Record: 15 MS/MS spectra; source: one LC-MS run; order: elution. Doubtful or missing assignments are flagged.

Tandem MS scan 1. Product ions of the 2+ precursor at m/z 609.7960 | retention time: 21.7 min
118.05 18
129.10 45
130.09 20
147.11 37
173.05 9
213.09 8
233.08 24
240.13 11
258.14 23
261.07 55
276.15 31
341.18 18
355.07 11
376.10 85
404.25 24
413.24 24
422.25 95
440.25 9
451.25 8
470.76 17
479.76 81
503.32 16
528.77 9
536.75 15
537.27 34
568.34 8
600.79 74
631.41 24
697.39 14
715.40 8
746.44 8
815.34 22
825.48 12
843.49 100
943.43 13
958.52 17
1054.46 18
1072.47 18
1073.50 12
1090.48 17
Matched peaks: no ion series assigned
Match: unassigned

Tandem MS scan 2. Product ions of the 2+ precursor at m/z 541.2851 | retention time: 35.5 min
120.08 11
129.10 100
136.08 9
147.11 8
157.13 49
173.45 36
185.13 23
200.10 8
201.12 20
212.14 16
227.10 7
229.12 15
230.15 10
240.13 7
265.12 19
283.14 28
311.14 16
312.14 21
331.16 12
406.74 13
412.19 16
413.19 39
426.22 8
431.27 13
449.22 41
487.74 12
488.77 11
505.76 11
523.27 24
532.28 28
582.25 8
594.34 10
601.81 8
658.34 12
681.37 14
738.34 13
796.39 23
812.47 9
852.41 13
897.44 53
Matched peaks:
ion	m/z
y1	147.11
y4	431.27
y5	594.34
y6	681.37
y7	796.39
y8	897.44
y8^2	449.22
y9^2	505.76
b2	185.13
y1-18	129.10
a2	157.13
parent-18^2	532.28
imm Y	136.08
Match: ALTS[+27.9949]SYAGRK [high, 90%]
Elemental formula: C46H76N14O16; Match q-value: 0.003; Order not fixed by the main ion series: A7-R9

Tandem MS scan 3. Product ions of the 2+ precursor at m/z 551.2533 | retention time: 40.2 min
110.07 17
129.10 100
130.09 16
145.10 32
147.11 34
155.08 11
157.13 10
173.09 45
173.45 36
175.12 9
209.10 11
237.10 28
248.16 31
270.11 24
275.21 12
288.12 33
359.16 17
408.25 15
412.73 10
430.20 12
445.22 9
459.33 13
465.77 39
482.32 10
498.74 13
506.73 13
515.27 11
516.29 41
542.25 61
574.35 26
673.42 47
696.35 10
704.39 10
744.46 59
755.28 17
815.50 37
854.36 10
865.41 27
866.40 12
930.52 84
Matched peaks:
ion	m/z
y1	147.11
y2	248.16
y7	704.39
y8	865.41
b2	237.10
b7	755.28
b8	854.36
y1-18	129.10
y1-17	130.09
a2	209.10
parent-18^2	542.25
imm H	110.07
Match: [+27.9949]-AHC[+58.0055]SNVGVTK [very low, 35%]

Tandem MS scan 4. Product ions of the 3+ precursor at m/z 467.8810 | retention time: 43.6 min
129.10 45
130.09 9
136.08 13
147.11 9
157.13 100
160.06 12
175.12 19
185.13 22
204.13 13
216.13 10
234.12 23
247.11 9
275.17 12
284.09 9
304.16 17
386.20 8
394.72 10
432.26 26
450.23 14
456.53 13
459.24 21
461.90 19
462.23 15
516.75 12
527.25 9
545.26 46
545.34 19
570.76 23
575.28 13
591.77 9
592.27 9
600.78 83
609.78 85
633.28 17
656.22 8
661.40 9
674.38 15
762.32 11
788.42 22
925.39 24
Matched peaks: no ion series assigned
Match: no peptide assigned

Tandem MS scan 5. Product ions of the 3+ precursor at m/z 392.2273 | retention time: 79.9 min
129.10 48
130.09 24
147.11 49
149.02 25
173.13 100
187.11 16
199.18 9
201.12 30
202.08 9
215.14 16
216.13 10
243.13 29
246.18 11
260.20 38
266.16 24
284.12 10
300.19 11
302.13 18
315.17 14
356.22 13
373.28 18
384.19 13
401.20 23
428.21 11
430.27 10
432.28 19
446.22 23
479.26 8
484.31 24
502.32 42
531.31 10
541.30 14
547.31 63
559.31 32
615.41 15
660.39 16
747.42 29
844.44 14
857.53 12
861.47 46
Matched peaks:
ion	m/z
y1	147.11
y2	246.18
y3	432.28
y4	547.31
y5	660.39
y6	747.42
y7	861.47
b2	201.12
y1-18	129.10
y1-17	130.09
y7-17	844.44
y8-17^2	479.26
a2	173.13
int(NS)	202.08
int(DK[+58.0055])	302.13
int(SLN)	315.17
int(DK[+58.0055]V)	401.20
Match: ISLNSIDK[+58.0055]VK [moderate, 75%]

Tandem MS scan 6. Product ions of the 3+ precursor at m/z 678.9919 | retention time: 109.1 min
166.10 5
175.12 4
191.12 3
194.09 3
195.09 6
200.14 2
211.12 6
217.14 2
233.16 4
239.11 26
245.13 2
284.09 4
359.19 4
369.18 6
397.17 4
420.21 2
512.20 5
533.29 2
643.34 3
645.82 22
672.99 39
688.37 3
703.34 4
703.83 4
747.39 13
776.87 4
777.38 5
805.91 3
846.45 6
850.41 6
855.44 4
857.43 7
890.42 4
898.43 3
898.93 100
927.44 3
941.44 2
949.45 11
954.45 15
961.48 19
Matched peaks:
ion	m/z
y1	175.12
y6	857.43
y9^2	645.82
y10^2	703.34
y11^2	776.87
y12^2	850.41
y13^2	898.93
y14^2	949.45
b2	239.11
y13-17^2	890.42
a2	211.12
parent-18^3	672.99
int(PF-28)	217.14
int(PF)	245.13
y11^2 iso1	777.38
Match: HTPFFN[+0.9840]NYRPQFYFR [high, 90%]
Elemental formula: C99H127N25O23; Order not fixed by the main ion series: N7-R9, P10-F14

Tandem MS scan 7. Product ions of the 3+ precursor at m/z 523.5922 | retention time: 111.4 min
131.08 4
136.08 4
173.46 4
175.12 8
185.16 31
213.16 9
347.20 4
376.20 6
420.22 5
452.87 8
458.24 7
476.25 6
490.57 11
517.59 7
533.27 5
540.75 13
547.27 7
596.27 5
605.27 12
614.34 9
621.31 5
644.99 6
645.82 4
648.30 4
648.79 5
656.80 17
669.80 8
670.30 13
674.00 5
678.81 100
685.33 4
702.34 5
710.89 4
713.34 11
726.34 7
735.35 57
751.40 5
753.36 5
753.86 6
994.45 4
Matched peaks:
ion	m/z
y1	175.12
y3	347.20
y4	476.25
y10^2	540.75
y11^2	605.27
y12^2	678.81
y12^3	452.87
y13^2	735.35
y13^3	490.57
b2	213.16
y4-18	458.24
y11-18^2	596.27
y12-18^2	669.80
y13-18^2	726.34
a2	185.16
parent-18^3	517.59
y12-18^2 iso1	670.30
Match: VLFEIAGVPEETAR + a calcium ion in place of two protons (+37.947 Da) (site open) [high, 90%]

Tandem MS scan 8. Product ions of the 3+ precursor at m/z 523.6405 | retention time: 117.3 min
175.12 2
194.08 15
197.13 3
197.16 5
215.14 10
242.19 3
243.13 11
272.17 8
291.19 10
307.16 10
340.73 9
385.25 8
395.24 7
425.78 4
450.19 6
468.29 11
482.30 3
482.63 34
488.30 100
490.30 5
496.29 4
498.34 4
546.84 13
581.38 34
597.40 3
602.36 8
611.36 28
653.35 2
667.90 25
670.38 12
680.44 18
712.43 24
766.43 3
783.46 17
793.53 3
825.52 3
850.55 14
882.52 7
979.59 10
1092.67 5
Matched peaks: no ion series assigned
Match: not identified

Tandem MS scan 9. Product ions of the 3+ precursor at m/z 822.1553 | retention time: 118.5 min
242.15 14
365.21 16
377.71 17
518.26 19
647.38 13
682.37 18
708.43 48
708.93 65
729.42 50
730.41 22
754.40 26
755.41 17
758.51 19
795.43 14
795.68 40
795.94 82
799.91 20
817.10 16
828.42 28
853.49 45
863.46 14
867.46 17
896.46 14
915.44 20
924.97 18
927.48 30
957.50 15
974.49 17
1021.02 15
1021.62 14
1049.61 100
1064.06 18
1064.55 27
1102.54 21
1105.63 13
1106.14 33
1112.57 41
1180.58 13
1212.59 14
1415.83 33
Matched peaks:
ion	m/z
y7	758.51
y14	1415.83
y14^2	708.43
y22^2	1105.63
b7^2	377.71
b8	853.49
b10	1049.61
y14^2 iso1	708.93
y22^2 iso1	1106.14
Match: [+27.9949]-LIGSAQRVPVPTGSTTILTAVVKK [very low, 30%]

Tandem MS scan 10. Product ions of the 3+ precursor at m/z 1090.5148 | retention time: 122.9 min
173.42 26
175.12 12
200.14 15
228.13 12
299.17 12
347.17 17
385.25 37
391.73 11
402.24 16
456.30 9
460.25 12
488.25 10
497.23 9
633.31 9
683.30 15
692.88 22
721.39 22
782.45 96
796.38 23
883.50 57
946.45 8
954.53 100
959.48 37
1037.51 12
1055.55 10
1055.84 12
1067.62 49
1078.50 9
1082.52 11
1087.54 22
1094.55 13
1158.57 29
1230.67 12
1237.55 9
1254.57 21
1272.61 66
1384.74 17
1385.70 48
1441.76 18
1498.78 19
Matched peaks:
ion	m/z
y1	175.12
y3	385.25
y4	456.30
y7	782.45
y7^2	391.73
y8	883.50
y9	954.53
y10	1067.62
y11	1230.67
y13	1384.74
y13^2	692.88
y14	1441.76
y14^2	721.39
b2	228.13
b3	299.17
b11	1254.57
b5-18	497.23
a2	200.14
Match: NIASEYGEYNIQC[+58.0055]N[+0.9840]GIGPGYIATPQTAPLR [high, 85%]

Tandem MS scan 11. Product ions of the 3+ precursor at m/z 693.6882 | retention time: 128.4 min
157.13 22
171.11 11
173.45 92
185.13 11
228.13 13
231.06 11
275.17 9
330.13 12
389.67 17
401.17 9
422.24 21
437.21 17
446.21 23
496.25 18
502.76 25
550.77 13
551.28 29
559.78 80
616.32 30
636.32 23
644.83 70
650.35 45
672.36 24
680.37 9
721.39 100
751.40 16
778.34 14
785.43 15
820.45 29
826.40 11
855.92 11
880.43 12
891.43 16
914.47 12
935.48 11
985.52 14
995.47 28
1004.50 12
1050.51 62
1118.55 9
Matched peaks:
ion	m/z
y3	275.17
y6	680.37
y7	751.40
y8	880.43
y9	995.47
b6	672.36
b7	785.43
b8	914.47
b9	985.52
Match: K[+58.0055]AEATLIEAVDEAEYLGAK [very low, 35%]

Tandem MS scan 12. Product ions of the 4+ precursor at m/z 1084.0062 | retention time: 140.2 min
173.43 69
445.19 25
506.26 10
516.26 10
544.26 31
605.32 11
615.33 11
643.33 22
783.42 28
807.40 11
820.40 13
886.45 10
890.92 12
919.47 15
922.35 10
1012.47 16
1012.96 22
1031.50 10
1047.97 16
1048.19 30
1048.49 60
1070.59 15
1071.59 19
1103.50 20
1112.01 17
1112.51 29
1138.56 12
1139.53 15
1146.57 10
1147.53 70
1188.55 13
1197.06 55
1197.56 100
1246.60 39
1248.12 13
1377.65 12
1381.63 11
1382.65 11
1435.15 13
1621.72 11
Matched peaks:
ion	m/z
y16^2	890.92
y18^2	1012.47
y20^2	1112.01
y21^2	1147.53
y22^2	1197.06
y23^2	1246.60
b4	445.19
b5	544.26
b6	643.33
b8	919.47
y20-17^2	1103.50
y22-17^2	1188.55
a5	516.26
a6	615.33
y18^2 iso1	1012.96
y20^2 iso1	1112.51
y22^2 iso1	1197.56
Match: VTDEVVYLTADEEDNFVVAQANEALDDEGHFIHNNVSGR at M+1 [high, 85%]
Elemental formula: C186H279N51O69; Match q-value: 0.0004; Order not fixed by the main ion series: V1-E4, Y7-L8, T9-F16, Q20-A21, N22-E23, A24-R39

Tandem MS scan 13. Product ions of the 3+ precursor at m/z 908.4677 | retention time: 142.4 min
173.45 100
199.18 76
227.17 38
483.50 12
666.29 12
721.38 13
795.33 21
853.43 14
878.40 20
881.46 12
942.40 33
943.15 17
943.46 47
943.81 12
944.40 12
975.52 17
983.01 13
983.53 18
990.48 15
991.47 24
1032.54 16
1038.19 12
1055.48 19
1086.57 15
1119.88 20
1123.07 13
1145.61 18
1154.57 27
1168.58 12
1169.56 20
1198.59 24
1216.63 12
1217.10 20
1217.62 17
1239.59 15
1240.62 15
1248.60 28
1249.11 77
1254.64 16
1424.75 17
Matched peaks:
ion	m/z
y5	666.29
y6	795.33
y7	942.40
y8	1055.48
y9	1168.58
y10	1239.59
y20^2	1154.57
y22^2	1248.60
b2	227.17
y7-64	878.40
a2	199.18
y22^2 iso1	1249.11
Match: IITSPSFTSDHILAAILFENTM[+15.9949]ER at M+1 [high, 90%]
Elemental formula: C121H192N30O39S; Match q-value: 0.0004; Order not fixed by the main ion series: T3-S4, P5-A14, N20-R24

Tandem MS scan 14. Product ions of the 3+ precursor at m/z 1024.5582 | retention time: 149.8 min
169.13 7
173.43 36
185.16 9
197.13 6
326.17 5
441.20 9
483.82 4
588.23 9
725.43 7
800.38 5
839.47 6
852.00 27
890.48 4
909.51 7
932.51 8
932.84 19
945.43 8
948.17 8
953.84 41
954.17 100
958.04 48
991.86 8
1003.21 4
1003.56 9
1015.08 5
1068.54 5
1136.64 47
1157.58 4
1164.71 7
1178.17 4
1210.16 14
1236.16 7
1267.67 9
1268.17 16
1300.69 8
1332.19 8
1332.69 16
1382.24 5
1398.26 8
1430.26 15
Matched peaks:
ion	m/z
y7	725.43
y8	839.47
y11	1164.71
y16^2	852.00
y17^2	909.51
y18^2	958.04
y21^2	1136.64
y22^2	1210.16
y23^2	1267.67
y24^2	1332.19
y26^2	1430.26
y26^3	953.84
b7	800.38
b10	1157.58
y26-64^2	1398.26
a2	185.16
int(PVE)	326.17
int(PVED)	441.20
int(PVEDM[+15.9949])	588.23
y26^3 iso1	954.17
y23^2 iso1	1268.17
y24^2 iso1	1332.69
Match: VLPVEDM[+15.9949]PFLPN[+0.9840]GRPLDIVLNPLGVPSR [high, 90%]
Elemental formula: C140H227N35O40S; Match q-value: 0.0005; Order not fixed by the main ion series: V1-L2, P3-V4, P8-L10, G13-D17, I18-L20, P22-R28

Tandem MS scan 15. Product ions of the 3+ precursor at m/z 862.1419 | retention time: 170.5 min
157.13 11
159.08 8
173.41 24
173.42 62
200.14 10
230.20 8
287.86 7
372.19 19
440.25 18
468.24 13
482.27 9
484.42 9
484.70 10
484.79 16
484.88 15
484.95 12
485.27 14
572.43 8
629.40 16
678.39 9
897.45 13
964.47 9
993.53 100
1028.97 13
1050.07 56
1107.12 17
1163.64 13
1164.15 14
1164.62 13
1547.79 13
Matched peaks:
ion	m/z
y6	629.40
y18^2	993.53
y19^2	1050.07
y21^2	1163.64
b2	159.08
b4	372.19
b5	485.27
b5-17	468.24
int(LPQT)	440.25
Match: TGVNILPQTIATLC[+58.0055]KEVDNIVGVK at M+1 [high, 90%]

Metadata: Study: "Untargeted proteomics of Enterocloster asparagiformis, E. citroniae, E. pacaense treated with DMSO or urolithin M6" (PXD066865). The sample: material: cell lysate; treatment: vehicle (DMSO); time: 4 h. The protease used was trypsin. Analysis was carried out on Orbitrap Fusion.